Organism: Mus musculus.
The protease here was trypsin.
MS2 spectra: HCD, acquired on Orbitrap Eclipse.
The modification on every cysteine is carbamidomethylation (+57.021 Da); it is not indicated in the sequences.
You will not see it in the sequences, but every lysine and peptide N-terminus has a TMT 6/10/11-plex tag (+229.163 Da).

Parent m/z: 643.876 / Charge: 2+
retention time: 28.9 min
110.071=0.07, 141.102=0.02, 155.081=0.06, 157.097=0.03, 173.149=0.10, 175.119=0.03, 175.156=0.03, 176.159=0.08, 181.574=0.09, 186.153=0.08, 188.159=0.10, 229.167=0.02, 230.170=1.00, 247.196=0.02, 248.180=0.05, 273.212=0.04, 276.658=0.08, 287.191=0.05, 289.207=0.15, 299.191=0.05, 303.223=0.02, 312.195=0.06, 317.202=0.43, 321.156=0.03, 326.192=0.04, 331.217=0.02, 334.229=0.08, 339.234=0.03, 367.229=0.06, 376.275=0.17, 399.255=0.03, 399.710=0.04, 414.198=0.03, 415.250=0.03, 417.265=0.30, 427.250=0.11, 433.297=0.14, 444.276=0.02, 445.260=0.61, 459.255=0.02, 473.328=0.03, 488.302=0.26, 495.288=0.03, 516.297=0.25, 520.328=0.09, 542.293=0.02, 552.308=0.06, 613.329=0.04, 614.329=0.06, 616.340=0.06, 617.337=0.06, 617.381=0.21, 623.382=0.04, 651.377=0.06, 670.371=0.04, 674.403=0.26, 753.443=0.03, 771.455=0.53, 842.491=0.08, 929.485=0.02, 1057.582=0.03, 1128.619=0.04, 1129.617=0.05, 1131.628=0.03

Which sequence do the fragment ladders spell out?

At charge 2+, a precursor m/z of 643.876 gives a neutral mass of 1285.737 Da.

Reading the y ions from the C-terminus, with water plus a proton (19.018) as the start:
y1 376.275: +357.257 = K(+229.16)
y2 433.297: +57.022 = G
y3 520.328: +87.031 = S
y4 617.381: +97.053 = P
y5 674.403: +57.022 = G
y6 771.455: +97.052 = P
y7 842.491: +71.036 = A
From the last y ion to the whole peptide (MH+): 444.25 = a mass that would fit N + T, or Q + S, after taking off the terminal +229.16

Start at 1.007 (a proton) and follow the b series from the N-terminus:
b1 317.202: +316.195 = S with the terminal +229.16
b2 445.260: +128.058 = Q
b3 516.297: +71.037 = A
b5 670.371: +154.074 = a mass that would fit G + P

The sequence assigned to this spectrum is SQAPGPSGK, and its computed mass is 1285.740 Da.

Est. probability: 0.99
Interpreted peaks: internal PG = 155.081, tag ion = 230.170, a1 = 289.207, b1 = 317.202, y1 = 376.275, a2 = 417.265, b2-H2O = 427.250, y2 = 433.297, b2 = 445.260, a3 = 488.302, b3 = 516.297, y3 = 520.328, y4 = 617.381, b5 = 670.371, y5 = 674.403, y6-H2O = 753.443, y6 = 771.455, y7 = 842.491